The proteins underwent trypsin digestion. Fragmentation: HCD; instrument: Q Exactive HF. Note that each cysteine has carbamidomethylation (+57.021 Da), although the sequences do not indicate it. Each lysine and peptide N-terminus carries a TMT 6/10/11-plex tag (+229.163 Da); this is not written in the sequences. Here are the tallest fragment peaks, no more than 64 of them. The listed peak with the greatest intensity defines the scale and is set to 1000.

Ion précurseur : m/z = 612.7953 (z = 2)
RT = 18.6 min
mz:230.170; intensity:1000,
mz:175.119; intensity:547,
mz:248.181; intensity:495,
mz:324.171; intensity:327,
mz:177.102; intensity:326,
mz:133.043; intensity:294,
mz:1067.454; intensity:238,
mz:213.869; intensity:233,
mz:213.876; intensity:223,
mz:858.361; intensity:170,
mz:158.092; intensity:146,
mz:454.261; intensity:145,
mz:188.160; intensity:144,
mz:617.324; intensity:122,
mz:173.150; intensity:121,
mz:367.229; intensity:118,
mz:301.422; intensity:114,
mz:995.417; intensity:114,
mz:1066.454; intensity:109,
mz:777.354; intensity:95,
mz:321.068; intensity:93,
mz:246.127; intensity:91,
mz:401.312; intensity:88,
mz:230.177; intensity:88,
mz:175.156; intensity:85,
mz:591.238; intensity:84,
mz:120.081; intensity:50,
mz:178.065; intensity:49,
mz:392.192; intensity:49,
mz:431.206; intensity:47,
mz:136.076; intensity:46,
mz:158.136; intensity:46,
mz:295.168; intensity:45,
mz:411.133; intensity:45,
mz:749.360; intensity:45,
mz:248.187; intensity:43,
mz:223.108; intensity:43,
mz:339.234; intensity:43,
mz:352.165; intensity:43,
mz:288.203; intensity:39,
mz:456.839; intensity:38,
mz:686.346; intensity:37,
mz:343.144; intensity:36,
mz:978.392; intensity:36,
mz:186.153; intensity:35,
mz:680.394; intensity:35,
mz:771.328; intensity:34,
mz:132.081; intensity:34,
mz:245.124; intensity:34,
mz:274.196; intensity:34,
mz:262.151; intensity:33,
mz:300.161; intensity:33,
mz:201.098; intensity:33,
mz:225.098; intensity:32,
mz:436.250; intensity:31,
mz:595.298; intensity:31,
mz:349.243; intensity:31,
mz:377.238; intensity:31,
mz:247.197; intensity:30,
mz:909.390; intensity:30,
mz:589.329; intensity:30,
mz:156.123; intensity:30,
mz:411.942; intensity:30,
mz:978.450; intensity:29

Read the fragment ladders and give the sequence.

Precursor m/z 612.7953, charge 2+, neutral mass 1223.576 Da.

We read the y series from the C-terminus, starting from water plus a proton (19.018):
y1 175.119: +156.101 = R
y2 288.203: +113.084 = L/I
y 771.328: +483.125 = an unread stretch
y 858.361: +87.033 = S
How far from the last y ion to MH+? 366.22 = H with the terminal +229.16

b ions, from the N-terminus, starting at a proton (1.007):
b1 367.229: +366.222 = H with the terminal +229.16
b2 454.261: +87.032 = S
b3 617.324: +163.063 = Y
b4 777.354: +160.030 = C(+57.02)
Last b ion to whole peptide (MH+, less water): 429.22 = an unread stretch

Across the two ladders, b 777.354 to the complement of y 288.203: 160.03 = C(+57.02)

Matched peptide: HSYCCIR. Calculated mass: 1223.574 Da. Note that the steps do not separate L from I.

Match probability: 99%
Identified fragments:
* 133.043 = imm. C(cam)
* 136.076 = imm. Y
* 158.092 = y(1)-NH3
* 175.119 = y(1)
* 230.170 = tag ion
* 288.203 = y(2)
* 339.234 = a(1)
* 367.229 = b(1)
* 411.133 = internal SYC
* 431.206 = y(3)-NH3
* 436.250 = b(2)-H2O
* 454.261 = b(2)
* 589.329 = a(3)
* 591.238 = y(4)-NH3
* 617.324 = b(3)
* 749.360 = a(4)
* 771.328 = y(5)
* 777.354 = b(4)
* 858.361 = y(6)